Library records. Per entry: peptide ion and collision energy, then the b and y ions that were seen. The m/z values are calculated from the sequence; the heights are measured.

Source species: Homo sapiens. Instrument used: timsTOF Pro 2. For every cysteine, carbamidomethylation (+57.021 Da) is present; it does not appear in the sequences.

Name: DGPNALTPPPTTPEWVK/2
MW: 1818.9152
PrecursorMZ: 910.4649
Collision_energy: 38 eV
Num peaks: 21
246.181 34 y(2)
384.151 34 b(4)
432.261 52 y(3)
455.188 262 b(5)
561.303 46 y(4)
568.273 529 b(6)
658.356 147 y(5)
669.320 999 b(7)
759.404 66 y(6)
766.373 81 b(8)
863.426 94 b(9)
957.504 27 y(8)
1054.557 89 y(9)
1061.526 46 b(11)
1151.609 868 y(10)
1162.574 122 b(12)
1252.657 195 y(11)
1365.741 42 y(12)
1388.669 55 b(14)
1436.778 42 y(13)
1574.749 54 b(15)

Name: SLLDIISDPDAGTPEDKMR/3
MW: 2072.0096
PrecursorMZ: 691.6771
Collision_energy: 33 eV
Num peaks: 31
201.123 308 b(2)
306.159 221 y(2)
314.207 404 b(3)
388.192 329 y(6)(2+)
429.234 479 b(4)
434.254 346 y(3)
467.227 200 y(8)(2+)
502.745 346 y(9)(2+)
542.318 691 b(5)
549.281 96 y(4)
608.785 999 y(11)(2+)
655.403 320 b(6)
666.298 291 y(12)(2+)
678.324 42 y(5)
709.814 483 y(13)(2+)
742.435 92 b(7)
766.357 720 y(14)(2+)
775.377 433 y(6)
822.898 533 y(15)(2+)
857.461 270 b(8)
876.424 42 y(7)
880.412 649 y(16)(2+)
933.446 229 y(8)
936.954 858 y(17)(2+)
954.514 358 b(9)
1004.483 279 y(9)
1119.510 221 y(10)
1216.563 341 y(11)
1331.590 266 y(12)
1418.622 54 y(13)
1531.706 137 y(14)

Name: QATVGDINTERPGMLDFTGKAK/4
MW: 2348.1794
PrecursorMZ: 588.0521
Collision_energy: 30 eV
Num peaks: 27
301.151 268 b(3)
326.195 197 y(6)(2+)
346.245 212 y(3)
403.266 268 y(4)
440.250 354 y(8)(2+)
504.314 366 y(5)
572.267 287 b(6)
582.808 177 y(11)(2+)
593.297 197 b(11)(2+)
651.382 354 y(6)
660.858 433 y(12)(2+)
670.334 248 b(13)(2+)
685.352 232 b(7)
725.380 224 y(13)(2+)
735.854 322 b(14)(2+)
766.409 578 y(7)
775.903 999 y(14)(2+)
792.396 185 b(15)(2+)
799.394 39 b(8)
832.925 393 y(15)(2+)
849.909 165 b(16)(2+)
879.493 87 y(8)
889.467 205 y(16)(2+)
946.980 330 y(17)(2+)
975.491 393 y(18)(2+)
1025.025 224 y(19)(2+)
1075.549 260 y(20)(2+)

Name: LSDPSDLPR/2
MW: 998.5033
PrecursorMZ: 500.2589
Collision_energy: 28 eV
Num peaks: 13
272.172 117 y(2)
316.150 129 b(3)
385.256 120 y(3)
413.203 83 b(4)
500.235 141 b(5)
500.283 76 y(4)
587.315 368 y(5)
615.262 47 b(6)
684.367 999 y(6)
728.346 60 b(7)
799.394 437 y(7)
825.399 60 b(8)
886.427 200 y(8)